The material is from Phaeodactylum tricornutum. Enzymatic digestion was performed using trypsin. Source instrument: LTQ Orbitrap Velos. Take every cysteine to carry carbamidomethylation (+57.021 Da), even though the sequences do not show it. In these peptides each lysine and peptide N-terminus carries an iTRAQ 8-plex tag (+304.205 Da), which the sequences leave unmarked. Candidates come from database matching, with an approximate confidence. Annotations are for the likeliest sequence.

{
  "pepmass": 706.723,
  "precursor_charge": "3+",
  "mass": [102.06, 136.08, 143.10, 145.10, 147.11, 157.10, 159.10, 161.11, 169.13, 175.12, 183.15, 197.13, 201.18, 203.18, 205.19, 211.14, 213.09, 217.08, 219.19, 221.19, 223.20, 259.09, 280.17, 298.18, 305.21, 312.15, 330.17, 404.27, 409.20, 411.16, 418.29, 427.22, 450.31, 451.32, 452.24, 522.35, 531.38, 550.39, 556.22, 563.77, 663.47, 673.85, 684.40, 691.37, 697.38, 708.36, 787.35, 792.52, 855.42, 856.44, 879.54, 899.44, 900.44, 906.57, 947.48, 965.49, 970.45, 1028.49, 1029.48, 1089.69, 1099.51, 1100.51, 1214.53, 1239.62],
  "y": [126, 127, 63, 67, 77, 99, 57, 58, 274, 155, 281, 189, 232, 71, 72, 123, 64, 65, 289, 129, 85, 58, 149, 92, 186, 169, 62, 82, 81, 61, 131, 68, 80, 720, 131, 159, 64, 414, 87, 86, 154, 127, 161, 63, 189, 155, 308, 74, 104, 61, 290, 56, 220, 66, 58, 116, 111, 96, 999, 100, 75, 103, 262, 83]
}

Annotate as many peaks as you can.
102.06 (Imm-E) | 136.08 (Imm-Y) | 280.17 (int(PIS-H2O)) | 298.18 (int(PIS)) | 305.21 (tag ion) | 427.22 (int(EPIS)) | 451.32 (y1) | 452.24 (b1) | 550.39 (y2) | 663.47 (y3) | 787.35 (b4) | 792.52 (y4) | 879.54 (y5) | 900.44 (b5) | 965.49 (b6-CH4SO) | 1029.48 (b6) | 1089.69 (y7) | 1239.62 (b8)

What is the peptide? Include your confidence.
M(+15.99)YGDIEPISQ(+0.98)LVK
Estimated confidence: 98%

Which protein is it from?
Proteasome alpha-type subunits domain-containing protein (PHATRDRAFT_49897, B7GC84), residues 100 to 112.